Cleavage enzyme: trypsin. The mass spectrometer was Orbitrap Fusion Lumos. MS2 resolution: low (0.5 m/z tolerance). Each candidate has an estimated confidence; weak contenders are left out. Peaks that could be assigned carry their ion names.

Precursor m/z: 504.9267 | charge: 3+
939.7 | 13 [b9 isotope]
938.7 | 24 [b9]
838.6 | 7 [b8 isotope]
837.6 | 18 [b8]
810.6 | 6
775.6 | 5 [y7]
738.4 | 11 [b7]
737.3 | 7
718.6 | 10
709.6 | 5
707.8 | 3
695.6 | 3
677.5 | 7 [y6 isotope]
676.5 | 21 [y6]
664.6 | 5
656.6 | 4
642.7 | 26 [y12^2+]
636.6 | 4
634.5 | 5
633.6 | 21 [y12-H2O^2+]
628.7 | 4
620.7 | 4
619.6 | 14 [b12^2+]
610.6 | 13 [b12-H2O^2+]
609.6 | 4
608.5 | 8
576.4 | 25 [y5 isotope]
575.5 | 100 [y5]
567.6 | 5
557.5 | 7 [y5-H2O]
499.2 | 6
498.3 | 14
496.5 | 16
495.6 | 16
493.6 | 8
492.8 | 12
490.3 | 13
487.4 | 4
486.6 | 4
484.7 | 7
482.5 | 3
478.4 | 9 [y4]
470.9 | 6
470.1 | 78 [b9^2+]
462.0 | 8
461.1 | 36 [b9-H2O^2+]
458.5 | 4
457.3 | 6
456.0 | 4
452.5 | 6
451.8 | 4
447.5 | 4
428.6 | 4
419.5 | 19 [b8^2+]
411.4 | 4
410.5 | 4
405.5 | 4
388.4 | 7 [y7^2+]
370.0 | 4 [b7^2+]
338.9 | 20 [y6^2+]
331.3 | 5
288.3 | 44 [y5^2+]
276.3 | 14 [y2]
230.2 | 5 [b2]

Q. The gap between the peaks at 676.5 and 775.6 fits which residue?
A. The distance between the peaks is 99.1, which fits the residue mass of valine (V), 99.1.

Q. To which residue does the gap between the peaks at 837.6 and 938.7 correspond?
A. The difference is 101.1, which corresponds to threonine (T), residue mass 101.0.

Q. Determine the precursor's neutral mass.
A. From (m/z − 1.00728) × 3 we get 1511.758 Da.

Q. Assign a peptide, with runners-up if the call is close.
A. TKPNAPEVTPSDTR (almost certain)